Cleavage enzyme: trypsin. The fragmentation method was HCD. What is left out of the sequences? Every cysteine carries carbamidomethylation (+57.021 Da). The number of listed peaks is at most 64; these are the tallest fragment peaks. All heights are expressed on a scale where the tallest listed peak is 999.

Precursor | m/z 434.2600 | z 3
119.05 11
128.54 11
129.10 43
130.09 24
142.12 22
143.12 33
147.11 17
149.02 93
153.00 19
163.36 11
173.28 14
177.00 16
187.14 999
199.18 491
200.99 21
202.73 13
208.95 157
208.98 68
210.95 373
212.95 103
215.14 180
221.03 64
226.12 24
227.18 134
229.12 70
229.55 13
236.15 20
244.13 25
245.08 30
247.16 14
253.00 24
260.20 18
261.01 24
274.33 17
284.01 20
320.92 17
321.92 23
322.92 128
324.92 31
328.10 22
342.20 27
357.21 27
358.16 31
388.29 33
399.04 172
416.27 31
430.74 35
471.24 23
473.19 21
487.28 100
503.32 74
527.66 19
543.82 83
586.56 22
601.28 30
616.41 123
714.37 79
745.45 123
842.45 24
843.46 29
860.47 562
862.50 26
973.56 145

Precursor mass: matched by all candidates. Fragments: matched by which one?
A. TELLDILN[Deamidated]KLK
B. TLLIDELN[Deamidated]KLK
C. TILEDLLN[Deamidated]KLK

B fits best. Matched b and y ions by option: 5 for A, 12 for B and 9 for C.

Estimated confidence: fairly high, 90%
Assigned peaks:
* 147.11 = y1
* 260.20 = y2
* 388.29 = y3
* 503.32 = y4
* 616.41 = y5
* 745.45 = y6
* 860.47 = y7
* 430.74 = y7++
* 973.56 = y8
* 487.28 = y8++
* 543.82 = y9++
* 215.14 = b2
* 129.10 = y1-H2O
* 130.09 = y1-NH3
* 842.45 = y7-H2O
* 843.46 = y7-NH3
* 187.14 = a2
* 199.18 = int(LL-CO)
* 227.18 = int(LL)
* 229.12 = int(ID)
* 244.13 = int(N[Deamidated]K)
* 245.08 = int(DE)
* 342.20 = int(LID)
* 357.21 = int(LN[Deamidated]K)
* 358.16 = int(IDE)
* 471.24 = int(LIDE)
* 473.19 = int(DELN[Deamidated])